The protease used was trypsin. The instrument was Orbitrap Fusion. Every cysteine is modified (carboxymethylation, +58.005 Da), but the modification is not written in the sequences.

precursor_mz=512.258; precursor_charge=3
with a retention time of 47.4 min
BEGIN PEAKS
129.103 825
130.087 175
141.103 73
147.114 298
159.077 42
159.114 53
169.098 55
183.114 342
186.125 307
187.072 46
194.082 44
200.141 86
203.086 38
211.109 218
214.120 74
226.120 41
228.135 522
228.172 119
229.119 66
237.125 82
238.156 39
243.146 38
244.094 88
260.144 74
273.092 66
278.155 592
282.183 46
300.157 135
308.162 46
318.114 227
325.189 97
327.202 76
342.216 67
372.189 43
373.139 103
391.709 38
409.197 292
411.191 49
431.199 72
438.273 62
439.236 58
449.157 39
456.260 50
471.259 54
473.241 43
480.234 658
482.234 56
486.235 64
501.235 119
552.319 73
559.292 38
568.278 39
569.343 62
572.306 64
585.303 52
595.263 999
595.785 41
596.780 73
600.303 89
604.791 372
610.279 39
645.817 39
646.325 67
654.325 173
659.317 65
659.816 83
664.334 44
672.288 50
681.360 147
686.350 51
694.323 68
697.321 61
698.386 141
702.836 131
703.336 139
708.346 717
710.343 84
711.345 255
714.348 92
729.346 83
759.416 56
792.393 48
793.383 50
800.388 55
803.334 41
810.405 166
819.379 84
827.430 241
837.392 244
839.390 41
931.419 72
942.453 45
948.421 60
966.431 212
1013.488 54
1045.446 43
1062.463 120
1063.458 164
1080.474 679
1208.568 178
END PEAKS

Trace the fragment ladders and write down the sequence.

The precursor's neutral mass is 1533.752 Da, given m/z 512.258 and charge 3+.

The y ladder begins at 19.018 (water plus a proton) and is read from the C-terminus:
y1 147.114: +128.096 = K
y2 278.155: +131.041 = M
y3 409.197: +131.042 = M
y4 480.234: +71.037 = A
y5 595.263: +115.029 = D
y6 708.346: +113.083 = L/I
y7 837.392: +129.046 = E
y8 966.431: +129.039 = E
y9 1080.474: +114.043 = N
y10 1208.568: +128.094 = K
From the end of the y ladder to the whole peptide (MH+): 326.19 = a gap, not read here

b ladder (N-terminus first), start = proton (1.007):
b2 228.135: +227.128 = a mass that would fit A + R, or L/I + N, or Q + V
b3 327.202: +99.067 = V
b5 569.343: +242.141 = a mass that would fit E + L/I, or K + N
b6 698.386: +129.043 = E
b7 827.430: +129.044 = E

Reading, N- to C-terminus: [gap 227.128]VKNEELDAMMK (unresolved stretches are given as masses). Read L as L or I.

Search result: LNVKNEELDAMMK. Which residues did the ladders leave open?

LN accounts for the 227.128 gap (calc. 227.127).
Its calculated mass is 1533.753 Da, and the precursor gives 1533.752.

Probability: 0.99
Peak assignments: y1 147.114, y2 278.155, y3 409.197, y4 480.234, y5 595.263, y6 708.346, y7 837.392, y8 966.431, y9 1080.474, y10 1208.568, y10++ 604.791, y11++ 654.325, y12++ 711.345, b2 228.135, b3 327.202, b5 569.343, b6 698.386, b7 827.430, y1-H2O 129.103, y1-NH3 130.087, y2-H2O 260.144, y7-H2O 819.379, y8-H2O 948.421, y9-H2O 1062.463, y9-NH3 1063.458, y10-H2O++ 595.785, y11-NH3++ 645.817, y12-NH3++ 702.836, b2-NH3 211.109, b4-NH3 438.273, b5-NH3 552.319, b6-NH3 681.360, b7-NH3 810.405, a2 200.141, int. DA-CO 159.077, int. NV-CO 186.125, int. DA 187.072, int. AM 203.086, int. NV 214.120, int. VK 228.172, int. LD 229.119, int. KN 243.146, int. NE 244.094, int. LDA 300.157, int. DAM 318.114, int. NVK 342.216, int. KNE 372.189, int. NEE 373.139, int. LDAM 431.199, int. DAMM 449.157, int. NVKN 456.260, int. VKNE 471.259, int. KNEE 501.235, y12-NH3++ isotope 703.336